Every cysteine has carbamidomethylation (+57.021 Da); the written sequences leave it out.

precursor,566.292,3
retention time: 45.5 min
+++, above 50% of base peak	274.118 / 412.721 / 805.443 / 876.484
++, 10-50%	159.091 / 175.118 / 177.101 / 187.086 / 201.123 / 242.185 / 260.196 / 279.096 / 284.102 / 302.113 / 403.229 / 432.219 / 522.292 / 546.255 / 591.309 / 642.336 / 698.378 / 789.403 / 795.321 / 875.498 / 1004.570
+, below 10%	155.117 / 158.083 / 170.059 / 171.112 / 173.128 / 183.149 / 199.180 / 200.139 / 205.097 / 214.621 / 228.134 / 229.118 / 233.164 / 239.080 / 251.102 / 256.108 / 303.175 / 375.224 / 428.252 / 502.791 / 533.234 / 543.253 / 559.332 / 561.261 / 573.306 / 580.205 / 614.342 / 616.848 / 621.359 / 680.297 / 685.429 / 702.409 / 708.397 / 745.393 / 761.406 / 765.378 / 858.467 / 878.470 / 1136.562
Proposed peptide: DWYDIKAPSVFDIK [0.99]
Modified residues: none | Bond coverage: 11 of 13 | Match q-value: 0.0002 | Stretches of unproven order: D1-W2, I13-K14
Identified fragments: 159.091 is immonium W, 200.139 is internal KA, 201.123 is internal DI-CO, 229.118 is internal DI, 242.185 is y2-H2O, 251.102 is internal YD-CO, 260.196 is y2, 274.118 is a2, 279.096 is internal YD, 284.102 is b2-H2O, 302.113 is b2, 375.224 is y3, 403.229 is y7++, 428.252 is internal DIKA, 502.791 is y9++, 522.292 is y4, 546.255 is internal PSVFD, 559.332 is y10++, 580.205 is b4, 616.848 is y11++, 621.359 is y5, 698.378 is y12++, 708.397 is y6, 805.443 is y7, 858.467 is y8-H2O, 876.484 is y8, 1004.570 is y9

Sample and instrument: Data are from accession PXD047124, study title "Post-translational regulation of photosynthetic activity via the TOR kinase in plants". Sample organism: Nicotiana benthamiana. The sample: material: leaf; treatment: AZD-8055 (TOR inhibitor); dose: 10 µM. Proteolysis was carried out with trypsin. The instrument in this experiment was Q Exactive; ions were fragmented by HCD.